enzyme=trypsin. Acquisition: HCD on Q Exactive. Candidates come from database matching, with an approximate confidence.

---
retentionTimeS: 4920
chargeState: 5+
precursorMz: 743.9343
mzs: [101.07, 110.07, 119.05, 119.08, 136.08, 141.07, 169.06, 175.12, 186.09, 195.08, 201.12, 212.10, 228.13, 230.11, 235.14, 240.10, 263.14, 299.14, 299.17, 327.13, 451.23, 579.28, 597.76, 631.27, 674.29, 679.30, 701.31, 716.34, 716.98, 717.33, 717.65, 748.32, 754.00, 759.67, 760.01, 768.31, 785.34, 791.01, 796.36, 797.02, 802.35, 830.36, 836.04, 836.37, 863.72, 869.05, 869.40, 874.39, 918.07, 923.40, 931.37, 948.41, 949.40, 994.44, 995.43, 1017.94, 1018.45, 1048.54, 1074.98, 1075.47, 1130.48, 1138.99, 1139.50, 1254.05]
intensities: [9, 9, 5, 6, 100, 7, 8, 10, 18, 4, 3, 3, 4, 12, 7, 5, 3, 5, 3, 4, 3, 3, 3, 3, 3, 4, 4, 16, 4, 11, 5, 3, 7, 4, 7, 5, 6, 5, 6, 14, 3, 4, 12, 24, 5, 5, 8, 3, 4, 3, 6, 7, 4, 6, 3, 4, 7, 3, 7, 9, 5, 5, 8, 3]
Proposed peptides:
  ANLNDEQYYVTQQNGTERPFSHEYDHQFER | 0.99
PTMs: none
Precursor neutral mass: 3714.635 Da
Stretches of unproven order: A1-N2, N4-Q7, G15-E17, P19-F20, S21-E23, Y24-D25, F28-E29
Identified fragments: y1 175.12, y3 451.23, y4 579.28, y5 716.34, y7 994.44, y10²⁺ 674.29, y12²⁺ 796.36, y13²⁺ 874.39, y16²⁺ 1017.94, y17²⁺ 1074.98, y17³⁺ 716.98, y18²⁺ 1138.99, y18³⁺ 759.67, y19³⁺ 802.35, y20³⁺ 836.04, y21³⁺ 869.05, y22³⁺ 923.40, b2 186.09, b3 299.17, b7 785.34, b8 948.41, y18-NH3²⁺ 1130.48, b2-NH3 169.06, b7-NH3 768.31, b8-NH3 931.37, VT internal 201.12, TQ-H2O internal 212.10, NL internal 228.13, TQ internal 230.11, YV-CO internal 235.14, YV internal 263.14, YY-CO internal 299.14, YY internal 327.13, immonium Q 101.07, immonium H 110.07, immonium Y 136.08, y18³⁺ isotope 760.01, y20³⁺ isotope 836.37, y16²⁺ isotope 1018.45